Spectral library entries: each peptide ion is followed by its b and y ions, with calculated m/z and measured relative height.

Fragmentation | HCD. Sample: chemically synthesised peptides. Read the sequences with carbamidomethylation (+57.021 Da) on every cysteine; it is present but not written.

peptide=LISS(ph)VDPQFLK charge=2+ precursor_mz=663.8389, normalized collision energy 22
• 147.113 | 16 <y1>
• 227.175 | 63 <b2>
• 260.197 | 12 <y2>
• 314.207 | 9 <b3>
• 407.265 | 10 <y3>
• 550.755 | 30 <y9++>
• 607.297 | 32 <y10++>
• 632.377 | 44 <y5>
• 695.301 | 23 <b6>
• 747.404 | 46 <y6>
• 846.472 | 5 <y7>
• 1013.470 | 12 <y8>
• 1100.502 | 100 <y9>
• 1180.565 | 7 <b10>

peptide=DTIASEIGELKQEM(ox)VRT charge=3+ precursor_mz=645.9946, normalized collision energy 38
• 120.066 | 8 <y1>
• 217.082 | 100 <b2>
• 276.167 | 12 <y2>
• 330.166 | 26 <b3>
• 375.235 | 11 <y3>
• 401.203 | 21 <b4>
• 454.237 | 9 <y7++>
• 488.235 | 3 <b5>
• 510.779 | 10 <y8++>
• 522.270 | 10 <y4>
• 575.300 | 3 <y9++>
• 603.811 | 26 <y10++>
• 651.313 | 18 <y5>
• 660.353 | 34 <y11++>
• 724.874 | 9 <y12++>
• 768.390 | 28 <y13++>
• 779.372 | 42 <y6>
• 803.909 | 31 <y14++>
• 860.451 | 6 <y15++>
• 907.467 | 28 <y7>
• 1020.551 | 18 <y8>
• 1149.593 | 6 <y9>
• 1206.615 | 24 <y10>
• 1319.699 | 4 <y11>

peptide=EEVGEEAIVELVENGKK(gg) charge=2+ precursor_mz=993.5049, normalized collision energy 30
• 259.092 | 63 <b2>
• 261.156 | 26 <y1>
• 358.161 | 13 <b3>
• 389.251 | 18 <y2>
• 415.182 | 25 <b4>
• 446.272 | 39 <y3>
• 544.225 | 14 <b5>
• 560.315 | 47 <y4>
• 673.268 | 13 <b6>
• 689.358 | 66 <y5>
• 744.305 | 43 <b7>
• 788.426 | 57 <y6>
• 857.389 | 26 <b8>
• 864.462 | 11 <y15++>
• 901.510 | 53 <y7>
• 956.457 | 11 <b9>
• 1030.553 | 77 <y8>
• 1085.500 | 9 <b10>
• 1129.621 | 100 <y9>
• 1198.584 | 4 <b11>
• 1242.705 | 38 <y10>
• 1313.742 | 30 <y11>
• 1442.785 | 15 <y12>
• 1571.828 | 4 <y13>
• 1628.849 | 13 <y14>

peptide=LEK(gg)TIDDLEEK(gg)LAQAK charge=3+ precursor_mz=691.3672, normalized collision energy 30
• 147.113 | 25 <y1>
• 218.150 | 47 <y2>
• 243.134 | 53 <b2>
• 346.208 | 35 <y3>
• 386.737 | 16 <y6++>
• 417.246 | 78 <y4>
• 451.259 | 23 <y7++>
• 465.232 | 7 <b7++>
• 485.272 | 51 <b3>
• 515.780 | 18 <y8++>
• 521.774 | 4 <b8++>
• 530.330 | 66 <y5>
• 572.322 | 35 <y9++>
• 586.320 | 13 <b4>
• 629.836 | 8 <y10++>
• 687.349 | 31 <y11++>
• 699.404 | 16 <b5>
• 743.891 | 13 <y12++>
• 771.886 | 14 <b11++>
• 772.468 | 43 <y6>
• 794.415 | 40 <y13++>
• 814.430 | 24 <b6>
• 828.428 | 8 <b12++>
• 863.947 | 9 <b13++>
• 901.510 | 60 <y7>
• 915.484 | 100 <y14++>
• 927.976 | 8 <b14++>
• 929.457 | 58 <b7>
• 963.494 | 11 <b15++>
• 980.005 | 26 <y15++>
• 1030.553 | 53 <y8>
• 1042.542 | 25 <b8>
• 1171.584 | 21 <b9>
• 1258.664 | 6 <y10>
• 1300.627 | 6 <b10>
• 1373.691 | 7 <y11>

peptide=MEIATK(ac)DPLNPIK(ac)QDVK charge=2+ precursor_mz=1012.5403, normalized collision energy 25
• 147.113 | 2 <y1>
• 246.181 | 5 <y2>
• 261.090 | 20 <b2>
• 361.208 | 9 <y3>
• 374.174 | 17 <b3>
• 445.212 | 13 <b4>
• 489.267 | 16 <y4>
• 546.259 | 11 <b5>
• 659.372 | 15 <y5>
• 716.365 | 17 <b6>
• 739.914 | 2 <y12++>
• 790.438 | 11 <y13++>
• 825.957 | 13 <y14++>
• 831.392 | 38 <b7>
• 869.509 | 59 <y7>
• 882.499 | 15 <y15++>
• 983.552 | 20 <y8>
• 1041.529 | 7 <b9>
• 1155.571 | 13 <b10>
• 1193.689 | 100 <y10>
• 1308.716 | 70 <y11>
• 1365.708 | 3 <b12>
• 1478.821 | 19 <y12>
• 1535.814 | 3 <b13>
• 1579.869 | 20 <y13>
• 1650.906 | 7 <y14>

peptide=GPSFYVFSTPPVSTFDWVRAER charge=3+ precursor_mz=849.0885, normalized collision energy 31
• 155.081 | 11 <b2>
• 175.119 | 17 <y1>
• 242.114 | 19 <b3>
• 304.162 | 2 <y2>
• 375.199 | 4 <y3>
• 389.182 | 6 <b4>
• 408.727 | 7 <y6++>
• 552.245 | 5 <b5>
• 590.299 | 2 <y9++>
• 633.815 | 3 <y10++>
• 651.314 | 6 <b6>
• 731.875 | 9 <y12++>
• 780.402 | 89 <y13++>
• 816.448 | 27 <y6>
• 830.926 | 23 <y14++>
• 874.442 | 48 <y15++>
• 931.474 | 2 <y7>
• 947.976 | 100 <y16++>
• 997.510 | 61 <y17++>
• 1078.543 | 2 <y8>
• 1079.042 | 33 <y18++>
• 1152.576 | 5 <y19++>
• 1179.591 | 1 <y9>
• 1196.092 | 7 <y20++>
• 1266.623 | 1 <y10>
• 1462.744 | 3 <y12>
• 1559.797 | 3 <y13>